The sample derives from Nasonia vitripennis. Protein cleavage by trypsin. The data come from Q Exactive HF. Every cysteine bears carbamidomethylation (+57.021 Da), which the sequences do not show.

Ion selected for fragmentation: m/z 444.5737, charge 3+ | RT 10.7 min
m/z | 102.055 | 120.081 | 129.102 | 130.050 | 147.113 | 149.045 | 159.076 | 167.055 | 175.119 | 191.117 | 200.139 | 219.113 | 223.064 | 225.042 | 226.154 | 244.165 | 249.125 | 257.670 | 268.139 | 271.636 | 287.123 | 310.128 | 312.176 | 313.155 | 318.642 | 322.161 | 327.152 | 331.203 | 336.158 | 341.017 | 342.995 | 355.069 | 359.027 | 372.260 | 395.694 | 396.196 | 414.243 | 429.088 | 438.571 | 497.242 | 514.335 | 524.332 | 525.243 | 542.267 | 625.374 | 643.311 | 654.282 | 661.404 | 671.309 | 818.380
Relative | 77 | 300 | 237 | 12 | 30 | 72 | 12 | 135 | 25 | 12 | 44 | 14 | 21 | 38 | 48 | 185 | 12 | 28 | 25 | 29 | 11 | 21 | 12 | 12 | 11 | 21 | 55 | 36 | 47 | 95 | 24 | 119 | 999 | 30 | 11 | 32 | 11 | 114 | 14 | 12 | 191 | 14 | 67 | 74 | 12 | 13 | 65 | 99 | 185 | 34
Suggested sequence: QRQEEFAAKPK
Probability: 0.99
Modifications: none
Mass error: -0.1 ppm
Share of listed intensity explained: 52%
Bond coverage: 6 of 10
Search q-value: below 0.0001
Protein's organism: Nasonia vitripennis
Order taken from the database: Q1-E4
Peak annotations:
y1	147.113
y2	244.165
y3	372.260
y5	514.335
y5(2+)	257.670
y6	661.404
y6(2+)	331.203
b4	542.267
b4(2+)	271.636
b5	671.309
b5(2+)	336.158
b6	818.380
y1-H2O	129.102
y2-H2O	226.154
b2-NH3	268.139
b3-NH3	396.196
b4-NH3	525.243
b5-NH3	654.282
b5-H2O(2+)	327.152
a5	643.311
precursor-H2O(3+)	438.571
internal FA-CO	191.117
internal AK	200.139
internal FA	219.113
imm E	102.055
imm F	120.081